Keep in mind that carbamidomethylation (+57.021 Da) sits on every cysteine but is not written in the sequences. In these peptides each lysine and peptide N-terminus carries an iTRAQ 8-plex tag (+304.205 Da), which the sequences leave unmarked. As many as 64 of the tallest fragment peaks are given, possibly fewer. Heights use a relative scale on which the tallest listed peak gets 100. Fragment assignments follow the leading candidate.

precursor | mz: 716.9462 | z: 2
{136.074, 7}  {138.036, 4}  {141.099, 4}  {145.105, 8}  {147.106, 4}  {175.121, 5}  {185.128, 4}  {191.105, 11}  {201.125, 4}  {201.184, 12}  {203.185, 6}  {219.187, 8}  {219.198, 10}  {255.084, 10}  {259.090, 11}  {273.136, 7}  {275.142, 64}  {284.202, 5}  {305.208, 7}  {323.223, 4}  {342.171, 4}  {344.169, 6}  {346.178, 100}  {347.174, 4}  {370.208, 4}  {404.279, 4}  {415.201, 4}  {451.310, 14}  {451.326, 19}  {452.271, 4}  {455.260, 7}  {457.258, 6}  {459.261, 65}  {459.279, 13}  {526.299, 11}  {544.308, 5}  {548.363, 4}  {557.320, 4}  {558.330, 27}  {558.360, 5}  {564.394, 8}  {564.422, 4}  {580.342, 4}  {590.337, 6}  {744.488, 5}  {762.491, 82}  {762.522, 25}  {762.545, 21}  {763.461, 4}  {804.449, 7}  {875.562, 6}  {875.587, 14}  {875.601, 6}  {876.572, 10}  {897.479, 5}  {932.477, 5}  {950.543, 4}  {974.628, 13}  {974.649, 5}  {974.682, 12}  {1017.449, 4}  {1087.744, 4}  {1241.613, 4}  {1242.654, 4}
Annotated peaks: 451.326 [y1 +K]; 548.363 [y2 +P]; 744.488 [y4 +PV]; 404.279 [b1 +V]; 590.337 [b3 +EG]; 305.208 [intact tag]
Likeliest peptide: VEGVPVPK
Confidence in the match: probable
Mods: only the fixed ones | Formula: C52[13C]14H113N15[15N]2O17 | Calculated mass: 1431.8911 Da | Precursor error: -9.2 ppm | Intensity explained: 6% | Bonds covered: 5 of 7 | Observed mass: 1431.878 Da

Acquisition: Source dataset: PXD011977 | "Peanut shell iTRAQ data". The sample material stems from Arachis hypogaea. Conditions of this sample: run type: fraction series; material: shell; extract: high-pH reversed-phase peptide fraction; itraq channels: mixed treatment conditions. The digest was prepared with trypsin. The experiment used TripleTOF 5600 as its mass spectrometer.